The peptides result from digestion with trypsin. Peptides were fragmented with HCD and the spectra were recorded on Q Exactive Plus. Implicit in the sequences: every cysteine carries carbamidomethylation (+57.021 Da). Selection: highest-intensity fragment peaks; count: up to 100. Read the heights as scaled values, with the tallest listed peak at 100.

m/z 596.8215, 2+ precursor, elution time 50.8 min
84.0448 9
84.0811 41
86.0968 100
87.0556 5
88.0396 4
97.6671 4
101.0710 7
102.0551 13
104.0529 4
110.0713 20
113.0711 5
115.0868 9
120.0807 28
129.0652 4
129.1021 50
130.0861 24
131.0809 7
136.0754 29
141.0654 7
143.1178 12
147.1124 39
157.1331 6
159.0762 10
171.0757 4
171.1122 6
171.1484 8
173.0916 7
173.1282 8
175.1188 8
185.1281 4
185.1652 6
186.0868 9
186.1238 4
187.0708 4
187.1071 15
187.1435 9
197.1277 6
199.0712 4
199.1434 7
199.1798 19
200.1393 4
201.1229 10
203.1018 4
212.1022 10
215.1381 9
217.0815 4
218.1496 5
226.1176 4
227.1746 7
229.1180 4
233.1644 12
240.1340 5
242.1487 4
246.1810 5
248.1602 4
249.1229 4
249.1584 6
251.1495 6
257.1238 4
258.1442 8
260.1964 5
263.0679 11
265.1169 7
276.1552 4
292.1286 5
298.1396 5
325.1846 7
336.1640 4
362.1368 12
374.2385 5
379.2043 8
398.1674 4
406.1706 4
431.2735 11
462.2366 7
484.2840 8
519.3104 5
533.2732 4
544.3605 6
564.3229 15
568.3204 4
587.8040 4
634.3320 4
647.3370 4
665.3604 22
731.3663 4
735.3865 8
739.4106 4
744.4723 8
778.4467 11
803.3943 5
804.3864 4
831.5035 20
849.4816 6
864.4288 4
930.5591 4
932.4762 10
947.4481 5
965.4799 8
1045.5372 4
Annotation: 147.1124 y1+, 431.2735 y4+, 544.3605 y5+, 744.4723 y7+, 831.5035 y8+, 930.5591 y9+, 263.0679 b2+, 362.1368 b3+, 129.1021 y1-H2O+, 130.0861 y1-NH3+, 199.0712 b2-CH4SO+, 298.1396 b3-CH4SO+, 242.1487 int(IAG), 84.0811 imm. K-NH3, 86.0968 imm. L/I, 88.0396 imm. D, 104.0529 imm. M
Peptide: M(+15.99)DVSSLIAGRK
Confidence: 0.98
Mods: oxidation on M1
Precursor error: +0.2 ppm
Matched intensity: 36%
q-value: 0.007
Precursor neutral mass: 1191.628 Da